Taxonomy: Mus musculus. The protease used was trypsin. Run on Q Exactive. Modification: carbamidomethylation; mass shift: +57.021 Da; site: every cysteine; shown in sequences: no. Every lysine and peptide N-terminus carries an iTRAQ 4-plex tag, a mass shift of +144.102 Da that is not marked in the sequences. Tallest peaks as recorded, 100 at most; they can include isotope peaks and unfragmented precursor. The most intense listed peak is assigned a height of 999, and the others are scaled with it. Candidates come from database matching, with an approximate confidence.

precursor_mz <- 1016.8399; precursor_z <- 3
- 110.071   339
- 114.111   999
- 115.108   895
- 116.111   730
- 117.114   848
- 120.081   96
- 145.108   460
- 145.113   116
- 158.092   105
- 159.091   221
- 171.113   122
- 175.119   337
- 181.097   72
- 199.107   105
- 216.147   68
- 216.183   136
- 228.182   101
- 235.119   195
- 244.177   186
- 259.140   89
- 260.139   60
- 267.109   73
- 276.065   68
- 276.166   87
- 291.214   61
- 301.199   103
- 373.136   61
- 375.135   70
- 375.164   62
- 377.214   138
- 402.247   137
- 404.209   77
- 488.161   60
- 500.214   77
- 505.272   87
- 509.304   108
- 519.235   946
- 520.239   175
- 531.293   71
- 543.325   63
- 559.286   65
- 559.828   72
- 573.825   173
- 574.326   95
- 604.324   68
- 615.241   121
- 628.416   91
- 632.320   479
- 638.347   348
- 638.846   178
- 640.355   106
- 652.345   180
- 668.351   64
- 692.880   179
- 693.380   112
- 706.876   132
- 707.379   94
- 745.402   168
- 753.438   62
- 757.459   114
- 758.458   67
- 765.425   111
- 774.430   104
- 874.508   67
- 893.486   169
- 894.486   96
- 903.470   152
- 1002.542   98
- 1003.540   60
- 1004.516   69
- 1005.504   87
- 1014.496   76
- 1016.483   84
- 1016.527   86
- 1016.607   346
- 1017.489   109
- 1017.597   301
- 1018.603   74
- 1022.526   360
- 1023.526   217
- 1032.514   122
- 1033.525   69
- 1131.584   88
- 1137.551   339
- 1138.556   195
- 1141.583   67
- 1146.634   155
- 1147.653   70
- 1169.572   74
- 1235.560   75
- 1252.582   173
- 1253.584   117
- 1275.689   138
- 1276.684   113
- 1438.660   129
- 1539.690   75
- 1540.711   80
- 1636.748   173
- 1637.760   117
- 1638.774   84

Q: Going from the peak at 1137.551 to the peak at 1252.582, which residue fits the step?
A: That is a gap of 115.031, so it matches aspartate (D) (residue mass 115.027).

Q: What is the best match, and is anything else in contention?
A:
1) VCDLLKEEHPTWDDEQLFQTTR (firm, 99%)

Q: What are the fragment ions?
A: 175.119 -> y1, 276.166 -> y2, 377.214 -> y3, 505.272 -> y4, 652.345 -> y5, 765.425 -> y6, 893.486 -> y7, 1022.526 -> y8, 1137.551 -> y9, 1252.582 -> y10, 1438.660 -> y11, 1636.748 -> y13, 244.177 -> b1, 404.209 -> b2, 519.235 -> b3, 632.320 -> b4, 745.402 -> b5, 509.304 -> b6++, 1146.634 -> b7, 573.825 -> b7++, 1275.689 -> b8, 638.347 -> b8++, 706.876 -> b9++, 158.092 -> y1-NH3, 259.140 -> y2-NH3, 1004.516 -> y8-H2O, 1005.504 -> y8-NH3, 1235.560 -> y10-NH3, 216.183 -> a1, 604.324 -> a4, 171.113 -> internal-PT-CO, 181.097 -> internal-PT-H2O, 199.107 -> internal-PT, 235.119 -> internal-HP, 267.109 -> internal-EH, 276.065 -> internal-CD, 373.136 -> internal-DEQ, 402.247 -> internal-KE, 488.161 -> internal-DDEQ, 500.214 -> internal-PTWD, 531.293 -> internal-KEE, 615.241 -> internal-PTWDD, 628.416 -> internal-LLKE, 668.351 -> internal-KEEH, 110.071 -> Imm-H, 120.081 -> Imm-F, 159.091 -> Imm-W, 145.108 -> intact tag, 114.111 -> reporter ion, 115.108 -> reporter ion, 116.111 -> reporter ion, 117.114 -> reporter ion, 520.239 -> b3 M+1, 574.326 -> b7++ M+1, 638.846 -> b8++ M+1, 707.379 -> b9++ M+1, 894.486 -> y7 M+1, 1023.526 -> y8 M+1, 1138.556 -> y9 M+1, 1253.584 -> y10 M+1, 1276.684 -> b8 M+1, 1637.760 -> y13 M+1, 1638.774 -> y13 M+2

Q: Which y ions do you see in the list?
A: y1, y2, y3, y4, y5, y6, y7, y8, y9, y10, y11 and y13.

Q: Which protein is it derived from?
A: Prostaglandin G/H synthase 1 (Ptgs1, P22437), residues 314 to 335.

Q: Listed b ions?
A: b1, b2, b3, b4, b5, b6, b7, b8 and b9.